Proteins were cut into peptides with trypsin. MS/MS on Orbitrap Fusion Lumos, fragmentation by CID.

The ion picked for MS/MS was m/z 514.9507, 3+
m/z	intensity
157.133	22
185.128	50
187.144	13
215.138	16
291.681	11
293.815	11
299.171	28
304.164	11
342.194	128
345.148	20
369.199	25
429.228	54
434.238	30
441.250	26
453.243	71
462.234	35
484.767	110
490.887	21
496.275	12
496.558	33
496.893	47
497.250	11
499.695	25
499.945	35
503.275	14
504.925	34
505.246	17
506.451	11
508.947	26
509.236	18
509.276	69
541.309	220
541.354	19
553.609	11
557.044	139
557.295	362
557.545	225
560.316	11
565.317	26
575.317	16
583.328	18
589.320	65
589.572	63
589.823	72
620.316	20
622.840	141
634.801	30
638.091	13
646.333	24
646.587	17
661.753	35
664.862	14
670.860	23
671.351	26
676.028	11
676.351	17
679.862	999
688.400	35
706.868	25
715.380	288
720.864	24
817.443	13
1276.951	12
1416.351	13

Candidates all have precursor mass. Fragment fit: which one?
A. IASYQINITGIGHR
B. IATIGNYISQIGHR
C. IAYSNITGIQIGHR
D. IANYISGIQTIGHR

D - IANYISGIQTIGHR.

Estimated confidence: high
What each peak is: 157.13 = a(2) | 185.13 = b(2) | 187.14 = internal-TI-CO | 215.14 = internal-TI | 299.17 = b(3) | 369.20 = y(3) | 434.24 = a(4) | 441.25 = y(8)^2 | 462.23 = b(4) | 484.77 = y(9)^2 | 508.95 = precursor-H2O^3 | 509.28 = precursor-NH3^3 | 541.31 = y(10)^2 | 565.32 = y(5)-H2O | 575.32 = b(5) | 583.33 = y(5) | 622.84 = y(11)^2 | 670.86 = y(12)-H2O^2 | 671.35 = y(12)-NH3^2 | 676.35 = b(13)-NH3^2 | 679.86 = y(12)^2 | 706.87 = y(13)-NH3^2 | 715.38 = y(13)^2